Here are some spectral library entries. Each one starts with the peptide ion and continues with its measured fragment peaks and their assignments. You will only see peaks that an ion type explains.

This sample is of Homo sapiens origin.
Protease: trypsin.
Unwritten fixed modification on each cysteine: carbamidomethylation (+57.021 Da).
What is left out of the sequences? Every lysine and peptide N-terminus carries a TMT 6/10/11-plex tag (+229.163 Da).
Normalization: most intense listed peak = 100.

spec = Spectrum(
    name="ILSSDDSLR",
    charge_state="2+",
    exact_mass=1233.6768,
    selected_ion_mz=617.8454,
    mass_to_charge=[158.092, 175.119, 230.170, 271.175, 315.260, 343.254, 375.235, 456.341, 490.262, 543.372, 745.433, 779.353, 860.455, 892.438, 947.485],
    i=[8, 67, 100, 8, 31, 37, 61, 25, 25, 7, 25, 9, 36, 25, 9],
    assignment=["y1-NH3", "y1", "tag ion", "y2-NH3", "a1", "b1", "y3", "b2", "y4", "b3", "b5", "y7", "b6", "y8", "b7"]
)
Confidence: 99%

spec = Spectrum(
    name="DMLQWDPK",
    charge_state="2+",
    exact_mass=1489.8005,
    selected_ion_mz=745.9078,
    mass_to_charge=[230.169, 345.197, 376.276, 448.240, 473.329, 476.237, 561.329, 589.321, 717.382, 903.457, 1018.489],
    i=[22, 17, 5, 6, 100, 16, 4, 16, 22, 4, 18],
    assignment=["tag ion", "b1", "y1", "a2", "y2", "b2", "a3", "b3", "b4", "b5", "b6"]
)
Confidence: 99%

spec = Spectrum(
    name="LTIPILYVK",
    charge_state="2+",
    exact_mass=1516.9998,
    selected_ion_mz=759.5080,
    mass_to_charge=[136.076, 183.149, 211.144, 230.170, 315.260, 324.228, 343.254, 359.250, 376.276, 416.308, 426.291, 444.302, 475.345, 487.292, 529.391, 539.374, 557.386, 638.408, 654.436, 739.529, 751.491, 767.518, 864.579, 880.607, 961.629, 1043.680, 1074.712, 1175.764],
    i=[2, 12, 16, 87, 26, 18, 43, 1, 45, 10, 17, 100, 27, 9, 25, 16, 52, 35, 2, 3, 22, 15, 2, 15, 78, 3, 3, 8],
    assignment=["Imm-Y", "int IP-CO", "int IP", "tag ion", "a1", "int IPI", "b1", "y1-NH3", "y1", "a2", "b2-H2O", "b2", "y2", "int PILY", "a3", "b3-H2O", "b3", "y3", "b4", "a5", "y4", "b5", "y5", "b6", "y6", "b7", "y7", "y8"]
)
Confidence: 99%

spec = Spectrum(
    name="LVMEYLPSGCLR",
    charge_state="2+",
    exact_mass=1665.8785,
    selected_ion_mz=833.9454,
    mass_to_charge=[136.076, 175.119, 230.170, 315.259, 343.254, 414.329, 442.324, 573.361, 672.314, 689.335, 702.403, 865.460, 965.491, 978.550, 1094.524, 1225.568, 1324.632],
    i=[9, 34, 100, 49, 59, 12, 54, 11, 14, 35, 53, 48, 32, 34, 14, 34, 29],
    assignment=["Imm-Y", "y1", "tag ion", "a1", "b1", "a2", "b2", "b3", "y6-NH3", "y6", "b4", "b5", "y8", "b6", "y9", "y10", "y11"]
)
Confidence: 99%

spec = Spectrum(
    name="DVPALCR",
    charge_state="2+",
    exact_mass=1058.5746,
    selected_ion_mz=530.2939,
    mass_to_charge=[112.087, 133.043, 141.102, 158.092, 169.098, 175.119, 230.170, 268.166, 274.122, 282.183, 318.123, 335.150, 345.197, 416.270, 431.208, 442.214, 444.265, 541.324, 584.360, 599.299, 612.356, 616.325, 697.447, 698.364, 715.392, 725.444],
    i=[16, 21, 3, 19, 16, 72, 47, 3, 8, 12, 29, 7, 83, 28, 8, 4, 57, 11, 18, 16, 67, 36, 15, 4, 100, 23],
    assignment=["Imm-R-NH3", "Imm-C(cam)", "int PA-CO", "y1-NH3", "int PA", "y1", "tag ion", "int VPA", "int LC", "int PAL", "y2-NH3", "y2", "b1", "a2", "y3-NH3", "int PALC", "b2", "b3", "a4", "y5-NH3", "b4", "y5", "a5", "y6-NH3", "y6", "b5"]
)
Confidence: 98%

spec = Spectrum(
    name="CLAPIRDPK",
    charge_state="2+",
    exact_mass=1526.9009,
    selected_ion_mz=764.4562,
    mass_to_charge=[230.170, 390.201, 473.327, 503.287, 528.294, 574.321, 954.604, 1038.568, 1055.592],
    i=[54, 23, 100, 14, 7, 23, 9, 9, 48],
    assignment=["tag ion", "b1", "y2", "b2", "b7^2", "b3", "y6", "b7-NH3", "b7"]
)
Confidence: 95%